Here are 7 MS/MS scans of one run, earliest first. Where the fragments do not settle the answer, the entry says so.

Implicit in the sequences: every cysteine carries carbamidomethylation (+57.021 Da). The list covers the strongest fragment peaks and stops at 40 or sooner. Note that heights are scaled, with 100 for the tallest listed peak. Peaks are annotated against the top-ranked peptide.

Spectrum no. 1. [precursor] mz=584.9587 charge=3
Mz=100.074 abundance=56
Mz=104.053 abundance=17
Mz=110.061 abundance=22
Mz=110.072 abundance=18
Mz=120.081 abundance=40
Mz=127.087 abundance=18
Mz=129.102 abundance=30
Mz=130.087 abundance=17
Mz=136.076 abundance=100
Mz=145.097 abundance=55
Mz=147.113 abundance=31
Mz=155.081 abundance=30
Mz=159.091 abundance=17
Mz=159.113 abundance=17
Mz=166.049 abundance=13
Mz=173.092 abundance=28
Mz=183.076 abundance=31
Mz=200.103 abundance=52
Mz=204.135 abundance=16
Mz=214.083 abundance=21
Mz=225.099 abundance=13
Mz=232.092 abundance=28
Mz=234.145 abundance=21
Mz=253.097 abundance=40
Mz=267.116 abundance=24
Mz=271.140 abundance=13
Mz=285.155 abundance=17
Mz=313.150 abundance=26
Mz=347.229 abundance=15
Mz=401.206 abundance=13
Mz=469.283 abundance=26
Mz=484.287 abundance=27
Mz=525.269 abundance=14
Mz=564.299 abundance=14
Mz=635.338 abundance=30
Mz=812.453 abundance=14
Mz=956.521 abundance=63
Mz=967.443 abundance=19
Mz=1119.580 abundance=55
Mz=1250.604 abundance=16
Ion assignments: y(1) 147.11; y(3) 347.23; y(4) 484.29; y(9) 956.52; y(10) 1119.58; b(2) 173.09; y(1)-H2O 129.10; y(1)-NH3 130.09; b(2)-H2O 155.08; a(2) 145.10; internal SGS-H2O 214.08; internal HS 225.10; internal SGS 232.09; imm(M) 104.05; imm(H) 110.07; imm(Y) 136.08
Candidates, best first:
1. ATSGSVMYGSTNIHSLK (99%)

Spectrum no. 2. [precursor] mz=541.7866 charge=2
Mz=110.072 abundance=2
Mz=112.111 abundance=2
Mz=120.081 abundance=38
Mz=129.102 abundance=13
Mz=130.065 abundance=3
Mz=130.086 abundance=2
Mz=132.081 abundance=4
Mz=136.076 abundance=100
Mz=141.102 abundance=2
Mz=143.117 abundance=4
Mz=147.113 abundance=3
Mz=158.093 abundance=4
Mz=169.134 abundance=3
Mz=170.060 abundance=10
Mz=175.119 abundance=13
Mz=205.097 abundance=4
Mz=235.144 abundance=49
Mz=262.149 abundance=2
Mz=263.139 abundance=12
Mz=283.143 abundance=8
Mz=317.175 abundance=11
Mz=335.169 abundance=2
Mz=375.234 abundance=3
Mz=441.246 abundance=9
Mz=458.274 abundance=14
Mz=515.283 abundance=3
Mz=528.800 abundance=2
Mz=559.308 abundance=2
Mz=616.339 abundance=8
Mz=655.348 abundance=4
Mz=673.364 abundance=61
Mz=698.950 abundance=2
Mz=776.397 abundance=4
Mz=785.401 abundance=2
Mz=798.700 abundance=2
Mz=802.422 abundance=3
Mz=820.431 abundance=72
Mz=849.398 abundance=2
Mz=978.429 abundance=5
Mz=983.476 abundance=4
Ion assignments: y(1) 175.12; y(2) 262.15; y(4) 458.27; y(6) 616.34; y(7) 673.36; y(8) 820.43; b(2) 263.14; y(1)-NH3 158.09; y(4)-NH3 441.25; y(7)-H2O 655.35; y(8)-H2O 802.42; a(2) 235.14; internal FG 205.10; imm(F) 120.08; imm(Y) 136.08
Candidates, best first:
1. VYFGGTPVSR (99%)

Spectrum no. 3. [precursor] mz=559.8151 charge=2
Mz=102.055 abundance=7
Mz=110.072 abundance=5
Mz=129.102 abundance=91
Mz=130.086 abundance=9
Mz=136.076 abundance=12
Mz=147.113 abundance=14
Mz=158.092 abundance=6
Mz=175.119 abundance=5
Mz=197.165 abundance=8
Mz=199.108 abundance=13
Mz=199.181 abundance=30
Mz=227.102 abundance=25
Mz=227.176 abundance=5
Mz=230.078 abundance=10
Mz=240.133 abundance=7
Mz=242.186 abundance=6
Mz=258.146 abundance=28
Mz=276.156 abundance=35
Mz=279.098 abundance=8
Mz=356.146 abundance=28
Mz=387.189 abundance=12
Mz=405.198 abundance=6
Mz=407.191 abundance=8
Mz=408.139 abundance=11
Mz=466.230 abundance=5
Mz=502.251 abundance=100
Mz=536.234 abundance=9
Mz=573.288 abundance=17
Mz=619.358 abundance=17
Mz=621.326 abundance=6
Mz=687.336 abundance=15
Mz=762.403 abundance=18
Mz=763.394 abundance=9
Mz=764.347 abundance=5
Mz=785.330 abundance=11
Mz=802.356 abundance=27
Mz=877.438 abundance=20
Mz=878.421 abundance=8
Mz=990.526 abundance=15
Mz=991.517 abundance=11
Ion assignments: y(1) 175.12; y(5) 619.36; y(7) 877.44; y(8) 990.53; b(2) 242.19; y(1)-NH3 158.09; imm(E) 102.06
Candidates, best first:
1. KIEEPFLSR (90%)

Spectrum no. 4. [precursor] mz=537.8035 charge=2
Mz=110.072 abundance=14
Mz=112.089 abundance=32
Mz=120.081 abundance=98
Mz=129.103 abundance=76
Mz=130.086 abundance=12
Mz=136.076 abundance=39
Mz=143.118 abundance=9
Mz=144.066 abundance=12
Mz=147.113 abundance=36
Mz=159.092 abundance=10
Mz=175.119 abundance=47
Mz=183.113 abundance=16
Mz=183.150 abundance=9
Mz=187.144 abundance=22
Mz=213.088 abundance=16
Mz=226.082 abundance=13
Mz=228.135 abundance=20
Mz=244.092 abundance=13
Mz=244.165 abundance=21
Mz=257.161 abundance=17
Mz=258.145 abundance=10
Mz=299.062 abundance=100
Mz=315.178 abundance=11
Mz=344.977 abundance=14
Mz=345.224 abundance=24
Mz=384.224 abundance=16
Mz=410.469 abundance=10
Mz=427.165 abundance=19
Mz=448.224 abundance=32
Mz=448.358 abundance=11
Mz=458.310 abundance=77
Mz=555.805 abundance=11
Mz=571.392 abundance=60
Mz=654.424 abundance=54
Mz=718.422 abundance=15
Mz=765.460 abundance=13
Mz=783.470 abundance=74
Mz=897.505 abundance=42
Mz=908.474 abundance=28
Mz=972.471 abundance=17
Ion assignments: y(1) 175.12; y(3) 345.22; y(4) 458.31; y(5) 571.39; y(6) 718.42; b(2) 228.14; y(2)-NH3 257.16; y(7)-CH4SO 783.47; imm(R-NH3) 112.09
Candidates, best first:
1. INEM(+15.99)ILAVR (99%)

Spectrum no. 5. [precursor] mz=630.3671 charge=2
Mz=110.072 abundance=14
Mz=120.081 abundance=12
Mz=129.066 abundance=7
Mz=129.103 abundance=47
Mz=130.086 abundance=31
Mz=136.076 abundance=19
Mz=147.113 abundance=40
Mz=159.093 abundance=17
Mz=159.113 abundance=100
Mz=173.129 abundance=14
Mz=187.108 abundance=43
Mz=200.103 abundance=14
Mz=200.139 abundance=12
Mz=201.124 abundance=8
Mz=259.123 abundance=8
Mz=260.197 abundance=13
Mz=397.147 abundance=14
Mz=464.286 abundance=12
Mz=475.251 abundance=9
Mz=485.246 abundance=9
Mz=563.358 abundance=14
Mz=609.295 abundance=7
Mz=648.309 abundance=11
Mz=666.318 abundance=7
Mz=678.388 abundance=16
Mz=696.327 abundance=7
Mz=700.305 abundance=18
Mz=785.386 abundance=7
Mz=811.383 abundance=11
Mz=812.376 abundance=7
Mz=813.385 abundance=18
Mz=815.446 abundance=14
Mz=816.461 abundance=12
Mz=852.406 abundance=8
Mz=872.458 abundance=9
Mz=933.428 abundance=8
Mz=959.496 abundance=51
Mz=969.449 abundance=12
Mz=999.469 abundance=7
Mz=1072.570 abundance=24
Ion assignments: y(1) 147.11; y(2) 260.20; y(1)-H2O 129.10; y(1)-NH3 130.09; y(8)-NH3 815.45
Candidates, best first:
1. KIADGSLDLSIK (60%)
Probably mixed in: SVLSGHDVGFIK [z=2] - b(2) 187.11; y(4) 464.29; y(5) 563.36; b(7) 696.33; y(8) 872.46; y(9) 959.50

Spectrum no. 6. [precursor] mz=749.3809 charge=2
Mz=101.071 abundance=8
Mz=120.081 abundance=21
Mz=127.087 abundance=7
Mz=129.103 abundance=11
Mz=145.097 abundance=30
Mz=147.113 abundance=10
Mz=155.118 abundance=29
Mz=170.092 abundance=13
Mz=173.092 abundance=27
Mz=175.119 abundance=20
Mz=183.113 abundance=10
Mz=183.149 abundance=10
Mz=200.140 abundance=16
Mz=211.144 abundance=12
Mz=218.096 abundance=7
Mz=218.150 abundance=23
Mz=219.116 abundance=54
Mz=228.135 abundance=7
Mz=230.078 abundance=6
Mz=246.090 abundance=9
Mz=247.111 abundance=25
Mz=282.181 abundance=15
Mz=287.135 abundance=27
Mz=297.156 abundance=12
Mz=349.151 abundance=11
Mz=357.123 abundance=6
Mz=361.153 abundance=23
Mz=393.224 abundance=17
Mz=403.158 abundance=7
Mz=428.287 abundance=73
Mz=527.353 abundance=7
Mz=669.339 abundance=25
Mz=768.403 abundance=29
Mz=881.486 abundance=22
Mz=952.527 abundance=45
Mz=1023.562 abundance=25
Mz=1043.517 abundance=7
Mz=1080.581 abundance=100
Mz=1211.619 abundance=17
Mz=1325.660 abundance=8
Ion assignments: y(1) 175.12; y(3) 393.22; y(5) 669.34; y(6) 768.40; y(7) 881.49; y(8) 952.53; y(9) 1023.56; y(10) 1080.58; y(11) 1211.62; y(12) 1325.66; b(2) 173.09; b(3) 287.14; a(2) 145.10; internal NM-CO 218.10; internal NM 246.09; imm(F) 120.08
Candidates, best first:
1. TANMGAALVFEAFR (99%)

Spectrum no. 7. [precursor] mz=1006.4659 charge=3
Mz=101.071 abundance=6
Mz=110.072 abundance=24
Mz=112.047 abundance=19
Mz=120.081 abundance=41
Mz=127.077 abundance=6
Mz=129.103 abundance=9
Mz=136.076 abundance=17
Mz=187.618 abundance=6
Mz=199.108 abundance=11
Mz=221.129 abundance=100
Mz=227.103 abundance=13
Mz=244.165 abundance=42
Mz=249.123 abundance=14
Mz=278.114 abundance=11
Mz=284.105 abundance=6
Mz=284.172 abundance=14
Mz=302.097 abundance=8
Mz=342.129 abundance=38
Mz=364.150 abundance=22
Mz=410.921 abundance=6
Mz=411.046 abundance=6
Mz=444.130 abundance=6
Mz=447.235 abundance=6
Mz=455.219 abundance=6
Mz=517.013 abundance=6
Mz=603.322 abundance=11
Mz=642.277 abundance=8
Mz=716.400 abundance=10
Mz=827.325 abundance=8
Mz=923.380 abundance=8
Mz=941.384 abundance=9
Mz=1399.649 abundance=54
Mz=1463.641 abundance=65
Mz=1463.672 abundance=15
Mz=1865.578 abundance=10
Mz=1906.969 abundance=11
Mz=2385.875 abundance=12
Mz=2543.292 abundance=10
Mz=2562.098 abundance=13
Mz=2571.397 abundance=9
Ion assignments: y(2) 284.17; y(3) 447.24; y(5) 603.32; y(6) 716.40; y(12) 1463.67; b(2) 249.12; b(3) 364.15; b(7) 827.33; y(1)-H2O 129.10; b(8)-NH3 923.38; a(2) 221.13; internal PE-CO 199.11; internal PE 227.10; internal YN 278.11; internal DAD 302.10; internal PED 342.13; imm(H) 110.07; imm(F) 120.08; imm(Y) 136.08
Candidates, best first:
1. TFDADYNLLDSSVIPEDCM(+15.99)VLGVYHK (90%)

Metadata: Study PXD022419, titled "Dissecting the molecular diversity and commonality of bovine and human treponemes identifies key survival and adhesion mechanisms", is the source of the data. The sample: organism: Treponema pedis; material: cell pellet. The proteins had been digested by trypsin. The instrument was Q Exactive.